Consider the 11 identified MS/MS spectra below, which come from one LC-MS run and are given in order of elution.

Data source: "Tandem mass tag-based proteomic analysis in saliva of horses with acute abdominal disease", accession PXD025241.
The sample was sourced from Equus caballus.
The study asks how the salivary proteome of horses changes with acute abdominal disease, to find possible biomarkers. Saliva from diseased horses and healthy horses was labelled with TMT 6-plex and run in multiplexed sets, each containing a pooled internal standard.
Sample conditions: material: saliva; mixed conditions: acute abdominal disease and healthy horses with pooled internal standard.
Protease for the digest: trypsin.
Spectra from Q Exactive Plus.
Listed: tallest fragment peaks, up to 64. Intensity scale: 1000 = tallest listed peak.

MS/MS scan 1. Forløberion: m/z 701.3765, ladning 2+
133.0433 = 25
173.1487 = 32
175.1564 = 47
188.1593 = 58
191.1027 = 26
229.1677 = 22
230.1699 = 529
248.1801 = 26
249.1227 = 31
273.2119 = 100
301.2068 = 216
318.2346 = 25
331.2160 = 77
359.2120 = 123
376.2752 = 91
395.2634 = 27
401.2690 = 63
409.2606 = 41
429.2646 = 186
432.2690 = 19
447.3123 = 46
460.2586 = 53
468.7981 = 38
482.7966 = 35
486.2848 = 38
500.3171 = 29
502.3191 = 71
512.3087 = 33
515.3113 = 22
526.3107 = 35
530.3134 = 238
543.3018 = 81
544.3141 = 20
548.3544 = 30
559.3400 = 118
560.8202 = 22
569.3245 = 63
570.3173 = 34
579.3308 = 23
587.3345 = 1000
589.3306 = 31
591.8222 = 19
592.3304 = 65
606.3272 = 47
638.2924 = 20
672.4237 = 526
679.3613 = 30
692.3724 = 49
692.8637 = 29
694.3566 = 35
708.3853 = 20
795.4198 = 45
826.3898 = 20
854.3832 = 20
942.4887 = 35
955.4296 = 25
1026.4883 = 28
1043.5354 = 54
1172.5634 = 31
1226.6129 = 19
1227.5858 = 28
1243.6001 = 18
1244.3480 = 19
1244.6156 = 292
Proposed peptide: (tmt)-ETFSC(cam)TAK(tmt) (confident)
Chemical formula: C55[13C]8H102N12[15N]2O19S | Calculated mass: 1400.7375 Da | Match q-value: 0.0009
What each peak is: y1 at 376.2752, y2 at 447.3123, y3 at 548.3544, y4 at 708.3853, y5 at 795.4198, y6 at 942.4887, y7 at 1043.5354, b1 at 359.2120, b2 at 460.2586, b4 at 694.3566, b5 at 854.3832, b6 at 955.4296, b7 at 1026.4883, a1 at 331.2160, a2 at 432.2690, a3 at 579.3308, a5 at 826.3898, prec-H2O++ at 692.3724, prec-NH3++ at 692.8637, imm. C(cam) at 133.0433, cleaved tag at 230.1699

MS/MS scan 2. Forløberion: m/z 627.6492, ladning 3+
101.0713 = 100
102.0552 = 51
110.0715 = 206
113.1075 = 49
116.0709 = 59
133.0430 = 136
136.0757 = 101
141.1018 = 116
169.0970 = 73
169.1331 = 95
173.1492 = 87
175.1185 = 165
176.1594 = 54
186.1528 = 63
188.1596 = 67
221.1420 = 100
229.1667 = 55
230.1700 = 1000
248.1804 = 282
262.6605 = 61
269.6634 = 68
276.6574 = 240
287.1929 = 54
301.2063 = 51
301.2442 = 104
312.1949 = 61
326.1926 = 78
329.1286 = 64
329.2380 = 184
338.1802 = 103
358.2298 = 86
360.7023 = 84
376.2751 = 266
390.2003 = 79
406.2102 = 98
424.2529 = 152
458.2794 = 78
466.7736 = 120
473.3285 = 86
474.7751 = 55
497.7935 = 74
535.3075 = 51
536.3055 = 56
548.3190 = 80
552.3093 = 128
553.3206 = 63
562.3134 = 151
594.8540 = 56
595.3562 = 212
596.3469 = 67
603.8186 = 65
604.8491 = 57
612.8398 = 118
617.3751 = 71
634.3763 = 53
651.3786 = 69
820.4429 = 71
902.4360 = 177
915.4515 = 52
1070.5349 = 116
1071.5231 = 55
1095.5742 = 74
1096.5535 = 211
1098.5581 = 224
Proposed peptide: (tmt)-GHQVC(cam)PAPVEIEC(cam)R (confident)
Chemical formula: C76[13C]4H130N23[15N]O24S2 | Calculated mass: 1879.9236 Da | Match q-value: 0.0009 | Protein: VWFD domain-containing protein (A0A3Q2HF40) | Taxon: Equus caballus
What each peak is: y1 at 175.1185, y7 at 902.4360, y9 at 1070.5349, b1 at 287.1929, b2 at 424.2529, b3 at 552.3093, b3++ at 276.6574, b4 at 651.3786, b4++ at 326.1926, b5++ at 406.2102, int(C(cam)PA) at 329.1286, imm. Q at 101.0713, imm. E at 102.0552, imm. H at 110.0715, imm. C(cam) at 133.0430, cleaved tag at 230.1700

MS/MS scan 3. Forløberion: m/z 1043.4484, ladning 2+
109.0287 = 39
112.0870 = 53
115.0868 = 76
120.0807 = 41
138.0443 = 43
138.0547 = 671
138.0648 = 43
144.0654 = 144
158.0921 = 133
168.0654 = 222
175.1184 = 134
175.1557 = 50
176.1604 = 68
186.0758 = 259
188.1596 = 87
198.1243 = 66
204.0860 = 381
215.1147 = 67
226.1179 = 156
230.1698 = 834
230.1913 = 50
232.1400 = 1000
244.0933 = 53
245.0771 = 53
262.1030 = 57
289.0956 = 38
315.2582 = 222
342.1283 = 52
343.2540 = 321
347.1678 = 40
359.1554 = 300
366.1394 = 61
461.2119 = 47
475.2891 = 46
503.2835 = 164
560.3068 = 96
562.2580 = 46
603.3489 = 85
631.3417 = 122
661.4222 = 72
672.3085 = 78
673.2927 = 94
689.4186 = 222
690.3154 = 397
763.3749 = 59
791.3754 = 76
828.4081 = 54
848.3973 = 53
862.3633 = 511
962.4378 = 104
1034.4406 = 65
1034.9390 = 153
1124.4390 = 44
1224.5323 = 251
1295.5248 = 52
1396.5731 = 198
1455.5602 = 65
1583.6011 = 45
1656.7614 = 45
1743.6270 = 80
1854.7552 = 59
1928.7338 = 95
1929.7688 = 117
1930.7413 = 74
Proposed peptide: (tmt)-LC(cam)GAC(cam)GNFDGDQTNDGR (confident)
Chemical formula: C79[13C]4H129N26[15N]O32S2 | Calculated mass: 2084.8843 Da | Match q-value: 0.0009 | Protein: Fc gamma binding protein (FCGBP, A0A3Q2I7S8) | Taxon: Equus caballus
What each peak is: y1 at 175.1184, y2 at 232.1400, y3 at 347.1678, y4 at 461.2119, y5 at 562.2580, y6 at 690.3154, y8 at 862.3633, y12 at 1295.5248, y13 at 1455.5602, y15 at 1583.6011, y16 at 1743.6270, b1 at 343.2540, b2 at 503.2835, b3 at 560.3068, b4 at 631.3417, b5 at 791.3754, b6 at 848.3973, b7 at 962.4378, b9 at 1224.5323, b11 at 1396.5731, b15 at 1854.7552, y1-NH3 at 158.0921, y2-NH3 at 215.1147, y6-H2O at 672.3085, y6-NH3 at 673.2927, a1 at 315.2582, a2 at 475.2891, a4 at 603.3489, a5 at 763.3749, prec-H2O++ at 1034.4406, prec-NH3++ at 1034.9390, int(DQ) at 244.0933, int(C(cam)GA) at 289.0956, imm. R-NH3 at 112.0870, imm. F at 120.0807, cleaved tag at 230.1698

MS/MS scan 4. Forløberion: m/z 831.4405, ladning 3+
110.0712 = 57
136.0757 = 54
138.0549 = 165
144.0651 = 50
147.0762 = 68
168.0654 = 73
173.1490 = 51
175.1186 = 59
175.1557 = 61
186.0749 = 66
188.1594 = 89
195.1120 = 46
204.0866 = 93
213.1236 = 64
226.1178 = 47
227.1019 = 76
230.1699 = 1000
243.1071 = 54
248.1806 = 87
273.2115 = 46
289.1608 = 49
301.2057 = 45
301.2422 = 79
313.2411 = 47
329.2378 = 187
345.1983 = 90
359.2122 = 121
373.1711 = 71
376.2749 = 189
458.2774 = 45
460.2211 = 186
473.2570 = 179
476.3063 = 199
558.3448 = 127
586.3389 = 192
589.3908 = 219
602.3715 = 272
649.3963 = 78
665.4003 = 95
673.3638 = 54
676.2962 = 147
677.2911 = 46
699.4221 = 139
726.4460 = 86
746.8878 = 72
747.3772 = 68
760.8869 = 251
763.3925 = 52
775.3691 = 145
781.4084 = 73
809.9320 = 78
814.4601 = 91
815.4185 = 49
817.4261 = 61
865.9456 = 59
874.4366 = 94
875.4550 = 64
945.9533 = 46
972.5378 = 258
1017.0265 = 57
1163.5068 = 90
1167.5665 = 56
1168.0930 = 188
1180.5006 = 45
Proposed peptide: (tmt)-DDSEVVC(cam)EK(tmt)PIC(cam)PEK(tmt) (confident)
Chemical formula: C98[13C]12H181N22[15N]3O35S2 | Calculated mass: 2491.2907 Da | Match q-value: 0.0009 | Protein: VWFD domain-containing protein (F6WJD5) | Taxon: Equus caballus
What each peak is: y1 at 376.2749, y3 at 602.3715, y6 at 972.5378, y7++ at 665.4003, y9++ at 809.9320, y13++ at 1017.0265, b1 at 345.1983, b2 at 460.2211, b4 at 676.2962, b5 at 775.3691, b6 at 874.4366, b8 at 1163.5068, b9++ at 760.8869, b11++ at 865.9456, b12++ at 945.9533, cleaved tag at 230.1699

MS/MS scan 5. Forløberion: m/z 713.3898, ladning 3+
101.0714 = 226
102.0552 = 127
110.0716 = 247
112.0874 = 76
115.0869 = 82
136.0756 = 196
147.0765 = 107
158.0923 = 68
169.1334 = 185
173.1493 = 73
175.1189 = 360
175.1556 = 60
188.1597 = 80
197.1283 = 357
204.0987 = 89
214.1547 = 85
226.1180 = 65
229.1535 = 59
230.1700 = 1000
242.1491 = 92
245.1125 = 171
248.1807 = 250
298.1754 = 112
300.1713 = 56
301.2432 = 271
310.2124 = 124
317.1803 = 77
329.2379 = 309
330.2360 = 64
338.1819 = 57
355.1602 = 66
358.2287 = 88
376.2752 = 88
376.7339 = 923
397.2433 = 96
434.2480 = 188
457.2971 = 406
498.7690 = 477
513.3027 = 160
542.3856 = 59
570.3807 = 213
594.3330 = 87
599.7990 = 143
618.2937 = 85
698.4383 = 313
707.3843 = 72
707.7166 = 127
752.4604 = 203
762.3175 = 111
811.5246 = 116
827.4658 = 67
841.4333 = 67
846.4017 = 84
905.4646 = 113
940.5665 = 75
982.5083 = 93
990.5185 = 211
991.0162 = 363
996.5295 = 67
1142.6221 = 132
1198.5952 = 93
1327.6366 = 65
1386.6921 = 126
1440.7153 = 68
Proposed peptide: (tmt)-VQLQLESDEDGK(tmt)YR (confident)
Chemical formula: C87[13C]8H154N22[15N]2O31 | Calculated mass: 2137.1421 Da | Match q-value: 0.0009
What each peak is: y1 at 175.1189, y2 at 338.1819, y4 at 752.4604, y4++ at 376.7339, y5++ at 434.2480, y6 at 996.5295, y6++ at 498.7690, y8 at 1198.5952, y8++ at 599.7990, y9 at 1327.6366, y10 at 1440.7153, y12++ at 841.4333, y13++ at 905.4646, b1 at 329.2379, b2 at 457.2971, b3 at 570.3807, b4 at 698.4383, b5 at 811.5246, b6 at 940.5665, b8 at 1142.6221, b10 at 1386.6921, y1-NH3 at 158.0923, a1 at 301.2432, a3 at 542.3856, prec-H2O+++ at 707.3843, prec-NH3+++ at 707.7166, int(QL-CO) at 214.1547, int(QL) at 242.1491, imm. Q at 101.0714, imm. E at 102.0552, imm. R-NH3 at 112.0874, imm. Y at 136.0756, cleaved tag at 230.1700

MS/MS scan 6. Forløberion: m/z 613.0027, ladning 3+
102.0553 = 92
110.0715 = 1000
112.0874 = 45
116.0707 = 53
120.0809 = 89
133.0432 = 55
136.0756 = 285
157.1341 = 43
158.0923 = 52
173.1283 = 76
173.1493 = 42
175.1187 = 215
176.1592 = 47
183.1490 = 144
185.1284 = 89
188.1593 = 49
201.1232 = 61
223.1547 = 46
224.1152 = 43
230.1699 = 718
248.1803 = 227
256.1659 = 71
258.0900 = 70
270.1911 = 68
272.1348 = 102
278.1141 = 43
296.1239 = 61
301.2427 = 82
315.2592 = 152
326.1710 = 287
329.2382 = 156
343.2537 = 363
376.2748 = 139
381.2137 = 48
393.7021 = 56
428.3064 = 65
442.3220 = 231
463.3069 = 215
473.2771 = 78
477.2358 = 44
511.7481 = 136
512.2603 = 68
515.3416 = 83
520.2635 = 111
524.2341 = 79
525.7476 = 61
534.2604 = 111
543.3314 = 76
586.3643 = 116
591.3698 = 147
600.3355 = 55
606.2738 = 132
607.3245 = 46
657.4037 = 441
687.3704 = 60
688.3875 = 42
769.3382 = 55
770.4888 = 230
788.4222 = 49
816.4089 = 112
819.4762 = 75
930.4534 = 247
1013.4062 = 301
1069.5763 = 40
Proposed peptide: (tmt)-LPC(cam)SENHLALALNR (confident)
Chemical formula: C76[13C]4H134N23[15N]O23S | Calculated mass: 1835.9879 Da | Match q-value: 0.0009 | Protein: Albumin (ALB, P35747) | Taxon: Equus caballus
What each peak is: y1 at 175.1187, y4 at 473.2771, y5 at 586.3643, y6 at 657.4037, y7 at 770.4888, b1 at 343.2537, b3 at 600.3355, b4 at 687.3704, b5 at 816.4089, b6 at 930.4534, b7++ at 534.2604, y1-NH3 at 158.0923, y2-NH3 at 272.1348, b7-NH3++ at 525.7476, a1 at 315.2592, prec-NH3+++ at 607.3245, int(ALA) at 256.1659, imm. E at 102.0553, imm. H at 110.0715, imm. R-NH3 at 112.0874, imm. C(cam) at 133.0432, cleaved tag at 230.1699

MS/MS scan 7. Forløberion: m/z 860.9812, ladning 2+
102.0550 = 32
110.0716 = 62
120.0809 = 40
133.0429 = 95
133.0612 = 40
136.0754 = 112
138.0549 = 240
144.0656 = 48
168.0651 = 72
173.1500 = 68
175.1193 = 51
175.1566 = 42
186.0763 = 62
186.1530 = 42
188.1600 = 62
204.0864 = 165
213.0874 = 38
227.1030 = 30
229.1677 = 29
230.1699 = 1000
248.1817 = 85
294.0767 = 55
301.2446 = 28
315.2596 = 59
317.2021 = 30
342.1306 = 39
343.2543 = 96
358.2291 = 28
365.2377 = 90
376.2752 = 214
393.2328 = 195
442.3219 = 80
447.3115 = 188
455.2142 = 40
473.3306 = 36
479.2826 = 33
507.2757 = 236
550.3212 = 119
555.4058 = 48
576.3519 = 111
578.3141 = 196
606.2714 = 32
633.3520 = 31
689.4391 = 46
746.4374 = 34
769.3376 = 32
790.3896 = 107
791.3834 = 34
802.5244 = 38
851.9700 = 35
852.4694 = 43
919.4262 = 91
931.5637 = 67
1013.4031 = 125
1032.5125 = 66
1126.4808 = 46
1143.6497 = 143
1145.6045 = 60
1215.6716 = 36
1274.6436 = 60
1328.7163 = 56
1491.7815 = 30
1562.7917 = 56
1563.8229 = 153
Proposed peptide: (tmt)-YNAPDELIEAK(tmt) (confident)
Chemical formula: C72[13C]8H127N15[15N]2O24 | Calculated mass: 1719.9449 Da | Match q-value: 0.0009 | Protein: Secretoglobin family 1A member 1 (F6SUP2) | Taxon: Equus caballus
What each peak is: y1 at 376.2752, y2 at 447.3115, y3 at 576.3519, y4 at 689.4391, y5 at 802.5244, y6 at 931.5637, y8 at 1143.6497, y10 at 1328.7163, b1 at 393.2328, b2 at 507.2757, b3 at 578.3141, b5 at 790.3896, b6 at 919.4262, b7 at 1032.5125, b8 at 1145.6045, b9 at 1274.6436, a1 at 365.2377, a2 at 479.2826, a3 at 550.3212, prec-H2O++ at 851.9700, prec-NH3++ at 852.4694, int(PD) at 213.0874, int(PDE) at 342.1306, int(PDEL) at 455.2142, imm. E at 102.0550, imm. Y at 136.0754, cleaved tag at 230.1699

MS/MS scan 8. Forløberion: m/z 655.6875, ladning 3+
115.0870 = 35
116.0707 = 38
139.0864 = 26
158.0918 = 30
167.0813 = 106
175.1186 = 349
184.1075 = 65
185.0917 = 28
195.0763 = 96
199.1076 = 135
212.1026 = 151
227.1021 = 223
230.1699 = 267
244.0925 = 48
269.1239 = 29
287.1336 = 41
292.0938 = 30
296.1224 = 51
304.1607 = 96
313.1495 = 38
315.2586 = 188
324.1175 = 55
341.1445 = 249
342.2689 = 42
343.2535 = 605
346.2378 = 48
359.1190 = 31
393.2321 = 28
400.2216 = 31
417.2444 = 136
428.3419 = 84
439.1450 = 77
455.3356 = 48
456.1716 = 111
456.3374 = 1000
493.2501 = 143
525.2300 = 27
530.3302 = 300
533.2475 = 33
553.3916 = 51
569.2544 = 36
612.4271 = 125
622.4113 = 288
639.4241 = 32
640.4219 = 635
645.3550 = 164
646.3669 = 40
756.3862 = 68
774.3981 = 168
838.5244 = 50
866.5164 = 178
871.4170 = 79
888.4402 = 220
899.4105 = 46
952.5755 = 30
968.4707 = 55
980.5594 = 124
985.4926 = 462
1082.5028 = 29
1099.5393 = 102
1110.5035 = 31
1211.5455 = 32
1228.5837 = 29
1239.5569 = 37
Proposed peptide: (tmt)-IIPSPENPNEDILER (confident)
Chemical formula: C83[13C]4H142N21[15N]O29 | Calculated mass: 1964.0418 Da | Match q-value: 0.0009
What each peak is: y1 at 175.1186, y2 at 304.1607, y3 at 417.2444, y4 at 530.3302, y5 at 645.3550, y6 at 774.3981, y7 at 888.4402, y8 at 985.4926, y8++ at 493.2501, y9 at 1099.5393, y10 at 1228.5837, b1 at 343.2535, b2 at 456.3374, b3 at 553.3916, b4 at 640.4219, b6 at 866.5164, b7 at 980.5594, y1-NH3 at 158.0918, y2-NH3 at 287.1336, y3-NH3 at 400.2216, y6-H2O at 756.3862, y7-NH3 at 871.4170, y8-NH3 at 968.4707, y9-NH3 at 1082.5028, y10-NH3 at 1211.5455, b4-H2O at 622.4113, a1 at 315.2586, a2 at 428.3419, a4 at 612.4271, a6 at 838.5244, int(PS-H2O) at 167.0813, int(NP-CO) at 184.1075, int(PS) at 185.0917, int(PE-CO) at 199.1076, int(NP) at 212.1026, int(PE) at 227.1021, int(EN) at 244.0925, int(PEN) at 341.1445, int(NED) at 359.1190, int(PNED) at 456.1716, int(PSPEN) at 525.2300, int(PNEDI) at 569.2544, cleaved tag at 230.1699

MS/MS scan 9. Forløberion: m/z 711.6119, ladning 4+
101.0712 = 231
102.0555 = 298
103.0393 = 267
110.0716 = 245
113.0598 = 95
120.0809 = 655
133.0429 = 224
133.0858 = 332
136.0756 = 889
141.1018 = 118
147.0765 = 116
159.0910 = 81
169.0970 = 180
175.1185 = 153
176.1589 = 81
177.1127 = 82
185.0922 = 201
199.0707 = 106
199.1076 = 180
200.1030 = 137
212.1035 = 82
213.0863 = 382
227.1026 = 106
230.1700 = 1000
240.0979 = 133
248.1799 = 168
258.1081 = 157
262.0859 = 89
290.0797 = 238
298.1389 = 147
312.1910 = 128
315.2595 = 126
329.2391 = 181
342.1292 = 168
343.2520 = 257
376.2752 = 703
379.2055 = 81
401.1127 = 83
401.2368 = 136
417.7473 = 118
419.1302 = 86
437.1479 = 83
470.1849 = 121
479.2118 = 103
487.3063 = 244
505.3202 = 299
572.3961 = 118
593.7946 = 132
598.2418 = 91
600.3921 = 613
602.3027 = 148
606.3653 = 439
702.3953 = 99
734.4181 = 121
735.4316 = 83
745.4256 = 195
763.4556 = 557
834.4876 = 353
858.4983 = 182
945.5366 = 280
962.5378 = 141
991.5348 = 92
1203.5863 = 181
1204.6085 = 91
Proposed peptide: (tmt)-VTGLYAQEC(cam)EFIPDEQQTEK(tmt) (confident)
Chemical formula: C119[13C]8H197N27[15N]2O42S | Calculated mass: 2842.4101 Da | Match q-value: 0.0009
What each peak is: y1 at 376.2752, y2 at 505.3202, y3 at 606.3653, y4 at 734.4181, y6 at 991.5348, y8 at 1203.5863, y8++ at 602.3027, b1 at 329.2391, b3 at 487.3063, b4 at 600.3921, b5 at 763.4556, b6 at 834.4876, b7 at 962.5378, y8-NH3++ at 593.7946, b7-NH3 at 945.5366, a4 at 572.3961, int(PD-CO) at 185.0922, int(AQ) at 200.1030, int(PD) at 213.0863, int(QE-H2O) at 240.0979, int(QE) at 258.1081, int(EC(cam)-CO) at 262.0859, int(EC(cam)) at 290.0797, int(PDE) at 342.1292, int(C(cam)EF) at 437.1479, int(PDEQ) at 470.1849, int(PDEQQ) at 598.2418, imm. Q at 101.0712, imm. E at 102.0555, imm. F at 120.0809, imm. C(cam) at 133.0429, imm. Y at 136.0756, cleaved tag at 230.1700

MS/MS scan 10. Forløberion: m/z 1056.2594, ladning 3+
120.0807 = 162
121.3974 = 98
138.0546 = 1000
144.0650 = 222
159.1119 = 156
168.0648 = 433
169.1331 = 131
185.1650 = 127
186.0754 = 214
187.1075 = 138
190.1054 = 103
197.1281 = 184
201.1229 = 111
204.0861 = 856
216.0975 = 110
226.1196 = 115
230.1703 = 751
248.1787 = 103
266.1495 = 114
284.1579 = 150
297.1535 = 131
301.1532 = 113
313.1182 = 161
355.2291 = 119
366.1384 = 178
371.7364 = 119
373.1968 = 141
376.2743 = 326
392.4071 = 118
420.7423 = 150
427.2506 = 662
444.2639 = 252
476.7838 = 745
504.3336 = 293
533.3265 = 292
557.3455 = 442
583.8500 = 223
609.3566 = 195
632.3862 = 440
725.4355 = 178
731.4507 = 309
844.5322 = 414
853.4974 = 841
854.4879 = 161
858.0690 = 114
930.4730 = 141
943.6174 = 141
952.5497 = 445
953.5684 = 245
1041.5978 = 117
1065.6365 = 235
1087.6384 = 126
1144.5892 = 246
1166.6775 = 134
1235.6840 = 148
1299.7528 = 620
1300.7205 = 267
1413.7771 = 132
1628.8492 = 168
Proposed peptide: (tmt)-VDLPAQVLTSVSVSQNPDGSVLVQQK(tmt) (confident)
Chemical formula: C133[13C]8H238N34[15N]2O45 | Calculated mass: 3165.7651 Da | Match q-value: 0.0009 | Protein: Fc gamma binding protein (FCGBP, A0A3Q2I7S8) | Taxon: Equus caballus
What each peak is: y1 at 376.2743, y2 at 504.3336, y3 at 632.3862, y4 at 731.4507, y5 at 844.5322, y6 at 943.6174, y8 at 1087.6384, y10 at 1299.7528, y11 at 1413.7771, y13 at 1628.8492, b2 at 444.2639, b3 at 557.3455, b5 at 725.4355, b6 at 853.4974, b7 at 952.5497, b8 at 1065.6365, b9 at 1166.6775, int(PAQ) at 297.1535, cleaved tag at 230.1703

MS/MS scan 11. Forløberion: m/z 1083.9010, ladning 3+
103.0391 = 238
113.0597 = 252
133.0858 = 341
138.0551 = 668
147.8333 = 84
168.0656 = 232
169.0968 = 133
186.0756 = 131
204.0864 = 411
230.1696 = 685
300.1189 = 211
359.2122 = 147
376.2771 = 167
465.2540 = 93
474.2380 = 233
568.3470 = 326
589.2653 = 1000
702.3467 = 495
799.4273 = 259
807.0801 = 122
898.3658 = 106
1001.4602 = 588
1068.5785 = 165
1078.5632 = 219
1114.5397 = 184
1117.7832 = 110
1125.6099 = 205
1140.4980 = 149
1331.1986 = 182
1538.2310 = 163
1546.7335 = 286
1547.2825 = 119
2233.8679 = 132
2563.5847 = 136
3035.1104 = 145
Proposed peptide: (tmt)-EDDLPSDLPALAADFAEDK(tmt)EIC(cam)K(tmt) (probable)
Chemical formula: C134[13C]12H232N29[15N]3O48S | Calculated mass: 3248.6731 Da | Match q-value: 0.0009 | Protein: Albumin (ALB, P35747) | Taxon: Equus caballus
What each peak is: y1 at 376.2771, y5++ at 568.3470, y9++ at 799.4273, y15++ at 1068.5785, y20++ at 1331.1986, b1 at 359.2122, b2 at 474.2380, b3 at 589.2653, b4 at 702.3467, b7 at 1001.4602, b8 at 1114.5397, int(PA) at 169.0968, int(PSD) at 300.1189, cleaved tag at 230.1696